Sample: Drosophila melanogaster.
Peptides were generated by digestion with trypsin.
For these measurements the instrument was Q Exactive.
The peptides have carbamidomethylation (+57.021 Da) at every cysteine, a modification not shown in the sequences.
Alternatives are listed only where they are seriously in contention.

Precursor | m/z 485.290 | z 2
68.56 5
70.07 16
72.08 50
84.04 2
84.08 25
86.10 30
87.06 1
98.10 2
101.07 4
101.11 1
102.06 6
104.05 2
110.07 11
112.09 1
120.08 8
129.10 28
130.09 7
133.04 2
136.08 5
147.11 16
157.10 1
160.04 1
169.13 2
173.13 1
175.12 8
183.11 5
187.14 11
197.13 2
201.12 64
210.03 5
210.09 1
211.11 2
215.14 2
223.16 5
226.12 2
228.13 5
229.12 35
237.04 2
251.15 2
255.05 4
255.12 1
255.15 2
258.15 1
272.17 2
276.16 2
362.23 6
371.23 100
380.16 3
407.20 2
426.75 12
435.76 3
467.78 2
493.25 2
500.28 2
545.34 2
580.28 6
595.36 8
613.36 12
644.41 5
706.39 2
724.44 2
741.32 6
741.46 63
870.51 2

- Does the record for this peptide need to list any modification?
  Negative.

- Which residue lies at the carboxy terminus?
  K (lysine).

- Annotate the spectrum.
  147.11 y1 +K
276.16 y2 +E
545.34 y4 +RL
644.41 y5 +V
741.46 y6 +P
371.23 y6^2
870.51 y7 +E
435.76 y7^2
229.12 b2 +VE
129.10 y1-H2O
130.09 y1-NH3
258.15 y2-H2O
724.44 y6-NH3
362.23 y6-H2O^2
426.75 y7-H2O^2
211.11 b2-H2O
201.12 a2
169.13 int(PV-CO)
197.13 int(PV)
595.36 int(PVRLE)
70.07 Imm-P
72.08 Imm-V
84.04 Imm-E-H2O
84.08 Imm-K-NH3
86.10 Imm-L/I
101.11 Imm-K
102.06 Imm-E
112.09 Imm-R-NH3

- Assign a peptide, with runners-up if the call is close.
  - VEPVRLEK (prob. 99%)

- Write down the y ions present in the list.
  y1, y2, y4, y5, y6 and y7.

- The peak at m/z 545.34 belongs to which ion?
  The ion observed at m/z 545.34 is y4. It represents the last 4 residues (RLEK), charge 1+.